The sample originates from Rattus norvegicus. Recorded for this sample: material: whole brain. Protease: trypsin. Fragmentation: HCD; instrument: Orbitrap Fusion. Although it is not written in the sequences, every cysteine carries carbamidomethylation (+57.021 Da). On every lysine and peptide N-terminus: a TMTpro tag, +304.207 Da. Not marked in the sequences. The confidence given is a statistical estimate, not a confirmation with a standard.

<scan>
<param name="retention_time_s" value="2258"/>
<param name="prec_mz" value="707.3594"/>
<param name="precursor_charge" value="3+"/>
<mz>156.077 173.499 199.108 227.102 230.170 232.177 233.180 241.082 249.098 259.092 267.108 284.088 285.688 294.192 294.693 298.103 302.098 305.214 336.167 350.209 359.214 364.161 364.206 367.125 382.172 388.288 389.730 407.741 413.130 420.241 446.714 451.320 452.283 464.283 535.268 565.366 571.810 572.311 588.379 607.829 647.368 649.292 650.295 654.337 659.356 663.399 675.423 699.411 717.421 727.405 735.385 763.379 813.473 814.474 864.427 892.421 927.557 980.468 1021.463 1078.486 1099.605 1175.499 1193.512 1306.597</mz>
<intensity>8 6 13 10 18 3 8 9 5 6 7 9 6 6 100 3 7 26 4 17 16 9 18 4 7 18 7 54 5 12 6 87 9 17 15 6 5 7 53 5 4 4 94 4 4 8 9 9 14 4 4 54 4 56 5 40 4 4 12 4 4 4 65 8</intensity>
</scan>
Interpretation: DDDIEEGDLPEHK
Estimated probability: 99%
Not ruled out: none close
Chemical formula: C78[13C]14H144N18[15N]4O34; Calculated mass: 2119.0566 Da; Mass error: -0.1 ppm; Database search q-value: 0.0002; Protein's organism: Rattus norvegicus; Measured neutral mass: 2119.056 Da
Assignments: 294.693 [y2++] | 650.295 [b3] | 451.320 [y1] | 1193.512 [b8] | 814.474 [y4] | 407.741 [y4++] | 763.379 [b4] | 588.379 [y2] | 892.421 [b5] | 305.214 [cleaved tag] | 350.209 [y3-H2O++] | 464.283 [y5++] | 359.214 [y3++] | 535.268 [b2] | 717.421 [y3] | 199.108 [PE-CO internal] | 1021.463 [b6] | 420.241 [b1] | 227.102 [PE internal] | 241.082 [EE-H2O internal] | 284.088 [EGD-H2O internal] | 364.161 [PEH internal] | 699.411 [y3-H2O] | 1306.597 [b9] | 267.108 [EH internal] | 302.098 [EGD internal] | 259.092 [EE internal] | 249.098 [EH-H2O internal] | 864.427 [a5] | 1175.499 [b8-H2O] | 927.557 [y5] | 735.385 [a4] | 1099.605 [y7] | 1078.486 [b7]